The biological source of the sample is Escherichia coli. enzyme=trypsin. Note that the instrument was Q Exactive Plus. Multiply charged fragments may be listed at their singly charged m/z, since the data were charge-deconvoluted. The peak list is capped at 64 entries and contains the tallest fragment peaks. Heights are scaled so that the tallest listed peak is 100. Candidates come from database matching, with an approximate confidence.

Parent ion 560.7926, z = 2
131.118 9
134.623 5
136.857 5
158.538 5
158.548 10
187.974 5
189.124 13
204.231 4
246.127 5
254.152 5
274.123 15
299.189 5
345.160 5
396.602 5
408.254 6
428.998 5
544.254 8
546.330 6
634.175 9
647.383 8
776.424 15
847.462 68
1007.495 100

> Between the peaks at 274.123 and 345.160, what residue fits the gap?
The separation is 71.037, consistent with alanine (A) at residue mass 71.037.

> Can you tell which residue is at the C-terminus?
The residue is arginine (R).

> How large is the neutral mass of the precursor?
1119.571 Da, from (m/z − 1.00728) × 2.

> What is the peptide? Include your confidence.
IC[Carbamidomethyl]AETGKSVR
Estimated confidence: 99%

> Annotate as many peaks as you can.
y5 546.33, y6 647.38, y7 776.42, y8 847.46, y9 1007.50, b2 274.12, b3 345.16, a2 246.13

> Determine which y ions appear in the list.
y5, y6, y7, y8 and y9.

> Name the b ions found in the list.
b2 and b3.

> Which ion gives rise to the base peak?
mz=1007.495; ion=y9; description=the last 9 residues (CAETGKSVR), charge 1+

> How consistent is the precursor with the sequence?
theoretical_mz=560.7926; error=0.0 ppm.